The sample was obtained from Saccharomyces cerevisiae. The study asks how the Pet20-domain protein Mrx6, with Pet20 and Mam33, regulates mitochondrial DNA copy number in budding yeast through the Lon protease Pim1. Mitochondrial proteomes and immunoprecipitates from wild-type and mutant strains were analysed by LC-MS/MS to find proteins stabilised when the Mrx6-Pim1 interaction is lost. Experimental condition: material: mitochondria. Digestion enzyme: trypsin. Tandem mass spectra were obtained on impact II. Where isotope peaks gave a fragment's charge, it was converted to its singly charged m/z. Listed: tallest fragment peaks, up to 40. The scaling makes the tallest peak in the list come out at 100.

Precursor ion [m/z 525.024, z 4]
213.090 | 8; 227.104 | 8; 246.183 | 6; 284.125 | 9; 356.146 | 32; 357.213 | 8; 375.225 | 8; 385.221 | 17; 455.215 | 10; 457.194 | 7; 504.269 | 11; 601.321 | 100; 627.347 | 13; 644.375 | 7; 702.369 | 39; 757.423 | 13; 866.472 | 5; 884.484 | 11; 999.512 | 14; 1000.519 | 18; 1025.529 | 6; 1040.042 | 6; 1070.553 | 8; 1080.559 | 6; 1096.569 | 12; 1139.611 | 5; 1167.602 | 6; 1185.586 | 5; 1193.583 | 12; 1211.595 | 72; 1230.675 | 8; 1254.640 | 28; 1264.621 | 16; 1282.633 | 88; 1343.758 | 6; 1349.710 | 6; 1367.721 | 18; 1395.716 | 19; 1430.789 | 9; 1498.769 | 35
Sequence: RLDIEKEDPDALTPEEVK - confident, 99%
Formula: C90H149N23O34
Calculated monoisotopic mass: 2096.0637 Da
Intensity explained: 79%
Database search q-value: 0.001
From protein: C-1-tetrahydrofolate synthase, mitochondrial (MIS1, P09440)
Residues: 528-545
Taxon: Saccharomyces cerevisiae
Measured neutral mass: 2096.067 Da
Ion assignments: 246.183 = y2+, 375.225 = y3+, 504.269 = y4+, 601.321 = y5+, 702.369 = y6+, 385.221 = b3+, 627.347 = b5+, 884.484 = b7+, 999.512 = b8+, 1096.569 = b9+, 1211.595 = b10+, 1282.633 = b11+, 1395.716 = b12+, 357.213 = y3-H2O+, 1080.559 = y10-H2O+, 866.472 = b7-H2O+, 1193.583 = b10-H2O+, 1264.621 = b11-H2O+, 1254.640 = a11+, 1367.721 = a12+, 227.104 = PE internal, 284.125 = PDA internal, 356.146 = PEE internal, 455.215 = PEEV internal, 457.194 = TPEE internal